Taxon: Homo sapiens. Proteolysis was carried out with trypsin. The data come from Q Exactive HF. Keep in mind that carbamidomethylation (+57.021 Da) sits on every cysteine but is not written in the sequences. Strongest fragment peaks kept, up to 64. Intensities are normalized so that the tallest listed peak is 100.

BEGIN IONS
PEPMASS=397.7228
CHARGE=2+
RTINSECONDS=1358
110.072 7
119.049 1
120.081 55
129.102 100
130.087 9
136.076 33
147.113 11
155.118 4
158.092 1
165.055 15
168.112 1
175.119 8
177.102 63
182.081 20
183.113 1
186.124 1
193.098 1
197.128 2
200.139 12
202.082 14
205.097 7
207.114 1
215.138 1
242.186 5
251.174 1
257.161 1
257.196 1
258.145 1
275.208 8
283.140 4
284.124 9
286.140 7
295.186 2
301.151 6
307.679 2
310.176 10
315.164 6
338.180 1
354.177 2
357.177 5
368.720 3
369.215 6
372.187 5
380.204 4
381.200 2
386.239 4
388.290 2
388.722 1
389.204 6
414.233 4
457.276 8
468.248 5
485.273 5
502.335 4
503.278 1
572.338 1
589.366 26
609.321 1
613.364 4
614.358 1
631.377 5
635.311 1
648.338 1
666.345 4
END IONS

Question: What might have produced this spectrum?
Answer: KGDIAKY
Confidence in the match: confident, 99%

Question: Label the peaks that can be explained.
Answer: {"imm Y": 136.08, "b2-18": 168.11, "y1": 182.08, "b2": 186.12, "b3-18": 283.14, "b3-17": 284.12, "internal GDI": 286.14, "b3": 301.15, "y2": 310.18, "internal GDIA": 357.18, "a4": 386.24, "prec-18^2": 388.72, "b4": 414.23, "a5": 457.28, "b5-17": 468.25, "b5": 485.27, "y5": 609.32, "b6": 613.36, "y6-18": 648.34, "y6": 666.35}

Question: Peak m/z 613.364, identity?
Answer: m/z 613.364 is due to b6, that is, the first 6 residues (KGDIAK), charge 1+.

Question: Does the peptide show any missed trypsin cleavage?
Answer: Missed cleavage count: 2; located after K1 and K6.

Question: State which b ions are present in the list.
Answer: b2, b3, b4, b5 and b6.